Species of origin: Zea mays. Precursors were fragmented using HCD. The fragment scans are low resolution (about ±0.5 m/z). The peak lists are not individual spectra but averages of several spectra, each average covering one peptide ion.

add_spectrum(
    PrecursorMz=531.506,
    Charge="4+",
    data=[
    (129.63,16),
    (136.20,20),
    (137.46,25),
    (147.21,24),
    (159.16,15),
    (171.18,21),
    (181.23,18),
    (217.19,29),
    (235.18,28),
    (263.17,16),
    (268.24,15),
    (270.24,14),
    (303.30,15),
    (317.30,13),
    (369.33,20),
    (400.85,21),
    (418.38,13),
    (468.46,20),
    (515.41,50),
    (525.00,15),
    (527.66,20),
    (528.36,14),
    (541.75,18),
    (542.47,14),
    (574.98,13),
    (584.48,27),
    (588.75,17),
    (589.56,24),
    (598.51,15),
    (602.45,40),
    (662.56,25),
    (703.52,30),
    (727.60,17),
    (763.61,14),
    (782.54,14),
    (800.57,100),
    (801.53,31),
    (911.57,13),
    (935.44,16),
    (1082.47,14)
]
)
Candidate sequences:
  FDWDHPM(+15.99)HLQPTSPTAVK: 80%
  FDW(+15.99)DHPMHLQPTSPTAVK: 15%
The peaks do not settle the modification site.
Peak annotations for the leading candidate:
y8: 800.57
y5: 515.41
y6: 602.45
y8 isotope: 801.53
y7: 703.52
a2: 235.18
y6-H2O: 584.48
b10(2+): 662.56
b9-H2O(2+): 589.56
y1: 147.21
y8(2+): 400.85
b8(2+): 541.75
b2: 263.17
imm W: 159.16
b9(2+): 598.51
y8-H2O: 782.54
b8: 1082.47
y9-NH3: 911.57
y4: 418.38
y3: 317.30